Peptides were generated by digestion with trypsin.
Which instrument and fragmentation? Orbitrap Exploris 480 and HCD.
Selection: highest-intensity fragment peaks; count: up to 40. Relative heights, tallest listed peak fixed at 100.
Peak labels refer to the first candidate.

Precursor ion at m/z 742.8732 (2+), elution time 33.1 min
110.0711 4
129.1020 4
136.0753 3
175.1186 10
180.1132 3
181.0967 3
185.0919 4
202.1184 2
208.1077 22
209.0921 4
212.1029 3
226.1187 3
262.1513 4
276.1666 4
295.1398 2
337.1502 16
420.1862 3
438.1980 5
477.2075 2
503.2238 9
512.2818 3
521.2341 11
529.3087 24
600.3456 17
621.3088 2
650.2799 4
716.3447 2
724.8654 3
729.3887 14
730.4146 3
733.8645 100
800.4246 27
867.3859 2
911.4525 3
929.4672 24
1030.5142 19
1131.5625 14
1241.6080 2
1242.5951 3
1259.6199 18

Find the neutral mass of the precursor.
In daltons, 1483.732, from (m/z − 1.00728) × 2.

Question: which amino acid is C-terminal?
R, arginine.

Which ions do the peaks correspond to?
[(175.1186, "y1"), (208.1077, "b2-18"), (209.0921, "b2-17"), (226.1187, "b2"), (276.1666, "y2"), (337.1502, "b3-17"), (438.1980, "b4-17"), (512.2818, "y5-17"), (529.3087, "y5"), (600.3456, "y6"), (621.3088, "y12-18^2"), (729.3887, "y7"), (733.8645, "precursor-18^2"), (800.4246, "y8"), (867.3859, "b8-18"), (911.4525, "y9-18"), (929.4672, "y9"), (1030.5142, "y10"), (1131.5625, "y11"), (1241.6080, "y12-18"), (1242.5951, "y12-17"), (1259.6199, "y12")]

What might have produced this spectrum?
* QPQTTEAEAPGVTR - 0.99

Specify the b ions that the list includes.
b2.

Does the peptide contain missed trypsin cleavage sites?
No.